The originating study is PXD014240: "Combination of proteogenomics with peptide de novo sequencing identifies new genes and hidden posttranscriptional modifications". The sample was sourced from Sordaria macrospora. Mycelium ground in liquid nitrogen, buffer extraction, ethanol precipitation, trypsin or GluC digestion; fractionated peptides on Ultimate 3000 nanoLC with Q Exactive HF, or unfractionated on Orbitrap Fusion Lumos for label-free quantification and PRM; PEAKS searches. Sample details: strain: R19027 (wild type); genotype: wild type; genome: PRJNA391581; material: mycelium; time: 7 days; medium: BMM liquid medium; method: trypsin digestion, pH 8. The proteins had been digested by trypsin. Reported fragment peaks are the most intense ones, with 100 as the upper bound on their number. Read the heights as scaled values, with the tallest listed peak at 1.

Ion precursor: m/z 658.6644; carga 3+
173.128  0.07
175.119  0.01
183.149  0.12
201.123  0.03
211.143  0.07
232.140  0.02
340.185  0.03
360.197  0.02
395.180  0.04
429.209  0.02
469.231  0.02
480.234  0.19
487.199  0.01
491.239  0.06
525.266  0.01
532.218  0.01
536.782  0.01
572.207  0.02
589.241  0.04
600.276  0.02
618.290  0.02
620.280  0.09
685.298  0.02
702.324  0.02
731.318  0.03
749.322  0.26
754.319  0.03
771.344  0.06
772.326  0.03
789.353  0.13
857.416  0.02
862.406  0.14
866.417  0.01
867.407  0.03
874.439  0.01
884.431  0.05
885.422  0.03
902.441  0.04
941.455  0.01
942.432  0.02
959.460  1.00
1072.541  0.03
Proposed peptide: TVC(+57.02)SGLNGLIPLEEMQGR
P(correct): 0.99
Mods: carbamidomethylation on C3
Molecular formula: C82H140N24O28S2
Calculated mass: 1972.9710 Da
Precursor error: +0.2 ppm
Intensity explained: 89%
Bond coverage: 12 of 17
Measured neutral mass: 1972.971 Da
Residues the ladder does not order: T1-V2, C3-L6, N7-G8
Assigned peaks:
a2 173.128
y1 175.119
internal-IP-CO 183.149
b2 201.123
internal-IP 211.143
y2 232.140
internal-PLE 340.185
y3 360.197
internal-PLEE 469.231
y8 2+ 480.234
b5-H2O 487.199
y4 491.239
b6-H2O 600.276
b6 618.290
y5 620.280
y6-H2O 731.318
y6 749.322
b8-H2O 771.344
b8-NH3 772.326
b8 789.353
y7 862.406
a9 874.439
b9-H2O 884.431
b9 902.441
y8-H2O 941.455
y8-NH3 942.432
y8 959.460
y9 1072.541